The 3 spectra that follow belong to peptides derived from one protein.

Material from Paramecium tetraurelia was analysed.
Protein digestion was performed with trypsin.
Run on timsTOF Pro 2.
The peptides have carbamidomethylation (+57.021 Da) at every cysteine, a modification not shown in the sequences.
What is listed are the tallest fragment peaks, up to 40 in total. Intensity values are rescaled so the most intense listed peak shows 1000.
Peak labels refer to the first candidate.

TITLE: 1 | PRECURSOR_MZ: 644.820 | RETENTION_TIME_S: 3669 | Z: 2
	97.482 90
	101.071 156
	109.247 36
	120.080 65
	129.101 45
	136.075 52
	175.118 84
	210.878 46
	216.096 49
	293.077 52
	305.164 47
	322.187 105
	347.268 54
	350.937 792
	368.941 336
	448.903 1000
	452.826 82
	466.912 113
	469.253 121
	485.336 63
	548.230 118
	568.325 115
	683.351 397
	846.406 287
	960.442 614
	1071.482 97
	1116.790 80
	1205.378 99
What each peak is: y(1) +R = 175.118; y(2) +F = 322.187; y(3) +F = 469.253; y(4) +V = 568.325; y(5) +D = 683.351; y(6) +Y = 846.406; y(7) +N = 960.442; y(2)-NH3 = 305.164; y(8)-NH3 = 1071.482; immonium Q = 101.071; immonium F = 120.080; immonium Y = 136.075
ID: LSQNYDVFFR (0.99)

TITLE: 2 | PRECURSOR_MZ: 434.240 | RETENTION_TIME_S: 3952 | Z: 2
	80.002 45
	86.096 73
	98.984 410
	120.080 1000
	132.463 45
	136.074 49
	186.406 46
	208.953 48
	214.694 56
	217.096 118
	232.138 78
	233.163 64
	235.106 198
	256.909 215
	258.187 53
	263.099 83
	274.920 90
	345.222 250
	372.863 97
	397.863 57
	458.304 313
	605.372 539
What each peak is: y(2) +GR = 232.138; y(3) +I = 345.222; y(4) +L = 458.304; y(5) +F = 605.372; b(2) +FD = 263.099; a(2) = 235.106; immonium L/I = 86.096; immonium F = 120.080
ID: FDFLIGR (0.98)

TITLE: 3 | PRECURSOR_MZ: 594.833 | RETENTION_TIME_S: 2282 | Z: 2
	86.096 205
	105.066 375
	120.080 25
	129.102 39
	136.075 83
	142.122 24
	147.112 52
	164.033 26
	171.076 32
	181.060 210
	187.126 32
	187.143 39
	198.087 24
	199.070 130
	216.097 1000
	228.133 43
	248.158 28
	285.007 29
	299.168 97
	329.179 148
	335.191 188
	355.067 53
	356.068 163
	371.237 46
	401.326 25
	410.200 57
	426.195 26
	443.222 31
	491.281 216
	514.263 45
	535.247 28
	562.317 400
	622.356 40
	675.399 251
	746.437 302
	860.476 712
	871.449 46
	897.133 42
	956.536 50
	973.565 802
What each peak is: y(1) +K = 147.112; y(2) +T = 248.158; y(3) +S = 335.191; y(5) +GV = 491.281; y(6) +A = 562.317; y(7) +L = 675.399; y(8) +A = 746.437; y(9) +N = 860.476; y(10) +L = 973.565; b(2) +SQ = 216.097; b(3) +L = 329.179; b(4) +N = 443.222; b(5) +A = 514.263; y(1)-H2O = 129.102; y(10)-NH3 = 956.536; b(2)-H2O = 198.087; b(2)-NH3 = 199.070; b(4)-NH3 = 426.195; int LN = 228.133; int LNA = 299.168; immonium L/I = 86.096
ID: SQLNALAGVSTK (0.99)

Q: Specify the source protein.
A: Uncharacterized protein (GSPATT00011715001, A0CZC5).

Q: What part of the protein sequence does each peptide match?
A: FDFLIGR (177-183), LSQNYDVFFR (184-193), SQLNALAGVSTK (237-248).

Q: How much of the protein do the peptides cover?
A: 29 of its 310 residues (9%).